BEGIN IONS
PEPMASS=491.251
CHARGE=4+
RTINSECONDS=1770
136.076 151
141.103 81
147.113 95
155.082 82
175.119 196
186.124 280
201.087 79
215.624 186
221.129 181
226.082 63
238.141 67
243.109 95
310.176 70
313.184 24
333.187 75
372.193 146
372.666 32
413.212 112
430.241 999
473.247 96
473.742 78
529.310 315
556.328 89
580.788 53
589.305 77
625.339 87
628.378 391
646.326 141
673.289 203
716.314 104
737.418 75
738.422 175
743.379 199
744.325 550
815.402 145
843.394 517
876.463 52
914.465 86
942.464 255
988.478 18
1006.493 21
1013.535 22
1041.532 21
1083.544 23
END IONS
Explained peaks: y1 +R = 175.119 | y7 = 589.305 | y8 +G = 646.326 | y9 +P = 743.379 | y9++ = 372.193 | y12 +PKD = 1083.544 | a2 = 186.124
Best hit: NVAEALGHSPKDPGGGGGSVR
Posterior probability: 90%
Elemental formula: C81H132N28O29
Bond coverage: 5 of 20
Protein match: Interferon regulatory factor 2-binding protein 1 (Irf2bp1, Q8R3Y8)
Location: 428-448
Observed mass: 1960.975 Da
Order taken from the database: N1-S9, P10-D12, G15-V20
Another precursor seems to contribute: RNEESGAVVVPGTR, 3+, precursor 490.93. Ions: y3 = 333.187 | y4 = 430.241 | y5 = 529.310 | y6 = 628.378 | b6 = 673.289 | b7 = 744.325 | b8 = 843.394 | b9 = 942.464 | b10 = 1041.532

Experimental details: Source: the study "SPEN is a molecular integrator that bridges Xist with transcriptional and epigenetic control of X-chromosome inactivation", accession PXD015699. Organism of origin: Mus musculus. Recorded for this sample: material: nuclear extract; extract: GFP-trap immunoprecipitate. Protein cleavage by trypsin. MS instrument: Q Exactive HF-X | fragmentation: HCD.